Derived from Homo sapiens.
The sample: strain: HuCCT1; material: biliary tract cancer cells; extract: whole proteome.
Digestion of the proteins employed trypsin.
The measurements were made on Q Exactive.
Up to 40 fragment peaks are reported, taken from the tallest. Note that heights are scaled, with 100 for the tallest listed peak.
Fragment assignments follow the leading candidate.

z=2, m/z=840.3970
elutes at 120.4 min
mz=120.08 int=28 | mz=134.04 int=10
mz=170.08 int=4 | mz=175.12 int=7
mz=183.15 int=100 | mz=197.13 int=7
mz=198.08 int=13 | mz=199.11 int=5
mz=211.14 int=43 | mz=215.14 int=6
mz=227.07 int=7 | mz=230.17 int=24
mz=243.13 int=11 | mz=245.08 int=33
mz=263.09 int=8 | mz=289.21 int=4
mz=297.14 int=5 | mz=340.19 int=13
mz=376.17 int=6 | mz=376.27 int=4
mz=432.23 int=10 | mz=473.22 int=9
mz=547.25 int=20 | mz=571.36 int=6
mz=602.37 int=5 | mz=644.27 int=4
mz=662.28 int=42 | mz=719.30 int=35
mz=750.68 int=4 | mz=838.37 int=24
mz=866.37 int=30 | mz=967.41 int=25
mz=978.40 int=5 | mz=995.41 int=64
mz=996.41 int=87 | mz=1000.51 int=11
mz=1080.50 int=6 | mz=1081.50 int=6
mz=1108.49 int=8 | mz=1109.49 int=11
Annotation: 120.08 imm F; 134.04 y1; 183.15 int PI-CO; 197.13 int VP; 211.14 int PI; 215.14 int EI-CO; 230.17 tag ion; 243.13 int EI; 245.08 y2-H2O; 263.09 y2; 289.21 a1; 340.19 int PIE; 376.17 y3; 432.23 b2; 473.22 y4; 547.25 b3; 644.27 b4-H2O; 662.28 b4; 719.30 b5; 838.37 a6; 866.37 b6; 967.41 a7; 995.41 b7; 1080.50 a8; 1081.50 a8+i; 1108.49 b8
Top hit: (+229.16)-SDDDGFEIVPIED 99%
Modifications: a TMT 6/10/11-plex tag on the N-terminus
Molecular formula: C70[13C]4H111N14[15N]O29
Theoretical neutral mass: 1678.7777 Da
Explained intensity: 77%
Bond coverage: 11 of 12
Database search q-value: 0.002
Protein: pre-rRNA 2'-O-ribose RNA methyltransferase FTSJ3 (FTSJ3, Q8IY81)
Taxon: Homo sapiens
Observed mass: 1678.779 Da
Termini: one end was not made by the enzyme
Residues whose order the peaks leave open: S1-D2